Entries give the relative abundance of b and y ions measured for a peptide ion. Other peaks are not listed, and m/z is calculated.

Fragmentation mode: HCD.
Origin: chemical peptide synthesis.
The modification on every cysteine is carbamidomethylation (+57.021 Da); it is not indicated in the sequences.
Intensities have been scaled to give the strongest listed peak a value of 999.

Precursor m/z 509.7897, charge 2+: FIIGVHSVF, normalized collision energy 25
166.0863:160 [y1],
261.1598:529 [b2],
374.2438:40 [b3],
377.7159:30 [b7 2+],
379.7134:90 [y7 2+],
427.2502:20 [b8 2+],
431.2653:10 [b4],
436.2554:20 [y8 2+],
489.2456:80 [y4],
588.3140:30 [y5],
645.3355:270 [y6],
667.3926:10 [b6],
754.4246:30 [b7],
758.4196:999 [y7],
853.4930:70 [b8],
871.5036:50 [y8]

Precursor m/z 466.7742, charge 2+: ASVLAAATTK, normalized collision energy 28
147.1128:30 [y1],
159.0764:140 [b2],
248.1605:50 [y2],
258.1448:200 [b3],
338.2054:50 [y7 2+],
349.2082:70 [y3],
371.2289:80 [b4],
387.7396:90 [y8 2+],
420.2453:90 [y4],
442.2660:20 [b5],
491.2824:300 [y5],
562.3195:999 [y6],
675.4036:939 [y7],
774.4720:230 [y8],
861.5040:50 [y9]

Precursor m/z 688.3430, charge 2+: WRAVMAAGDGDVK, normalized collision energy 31
147.1128:370 [y1],
246.1812:539 [y2],
343.1877:60 [b2],
418.2296:210 [y4],
513.2932:50 [b4],
533.2566:20 [y5],
565.7560:20 [b11 2+],
590.2780:60 [y6],
644.3337:60 [b5],
661.3151:30 [y7],
715.3708:100 [b6],
786.4080:130 [b7],
843.4294:60 [b8],
958.4564:320 [b9],
1015.4778:50 [b10],
1033.4983:80 [y11],
1130.5048:999 [b11],
1229.5731:170 [b12]

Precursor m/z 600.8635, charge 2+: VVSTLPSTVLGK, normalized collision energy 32
147.1128:20 [y1],
199.1441:519 [b2],
204.1343:70 [y2],
286.1761:60 [b3],
317.2183:120 [y3],
351.2133:150 [y7 2+],
387.2238:30 [b4],
407.7553:20 [y8 2+],
416.2867:50 [y4],
500.3079:20 [b5],
517.3344:40 [y5],
604.3665:30 [y6],
701.4192:999 [y7],
814.5033:110 [y8],
915.5510:90 [y9],
1002.5830:599 [y10],
1101.6514:30 [y11]